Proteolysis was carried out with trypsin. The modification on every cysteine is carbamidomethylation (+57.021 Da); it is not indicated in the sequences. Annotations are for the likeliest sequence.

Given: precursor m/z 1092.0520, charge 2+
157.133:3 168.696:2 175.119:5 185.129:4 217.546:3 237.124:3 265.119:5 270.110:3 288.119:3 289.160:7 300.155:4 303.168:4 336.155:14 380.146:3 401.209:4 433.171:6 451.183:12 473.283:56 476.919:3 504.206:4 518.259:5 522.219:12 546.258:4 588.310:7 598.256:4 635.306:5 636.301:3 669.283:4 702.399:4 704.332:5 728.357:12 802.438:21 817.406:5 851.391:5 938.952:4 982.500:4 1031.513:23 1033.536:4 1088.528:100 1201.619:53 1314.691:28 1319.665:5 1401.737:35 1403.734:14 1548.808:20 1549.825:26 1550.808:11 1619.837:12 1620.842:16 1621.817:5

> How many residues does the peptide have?
Residues: 21.

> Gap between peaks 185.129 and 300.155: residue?
The peaks are 115.026 apart, matching aspartate (D) with residue mass 115.027.

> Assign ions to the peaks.
175.119 = y1, 289.160 = y2, 473.283 = y4, 588.310 = y5, 802.438 = y7, 1031.513 = y10, 1088.528 = y11, 1201.619 = y12, 1314.691 = y13, 1401.737 = y14, 1548.808 = y15, 1619.837 = y16, 185.129 = b2, 300.155 = b3, 401.209 = b4, 635.306 = b6, 982.500 = b9, 546.258 = b5-H2O, 851.391 = b8-H2O, 157.133 = a2, 237.124 = int TY-CO, 265.119 = int TY, 270.110 = int ADT-H2O, 288.119 = int ADT, 336.155 = int TYA, 380.146 = int DTY, 451.183 = int ADTY, 636.301 = b6 M+1, 1549.825 = y15 M+1, 1550.808 = y15 M+2, 1620.842 = y16 M+1

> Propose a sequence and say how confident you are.
IADTYAFSLIGGGDTIDAINR
How sure: 0.99

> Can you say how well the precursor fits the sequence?
Referenced to the computed m/z of 1092.0526, the error is -0.5 ppm.

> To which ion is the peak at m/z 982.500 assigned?
The ion observed at m/z 982.500 is b9. It represents the first 9 residues (IADTYAFSL), charge 1+.

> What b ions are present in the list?
b2, b3, b4, b6 and b9.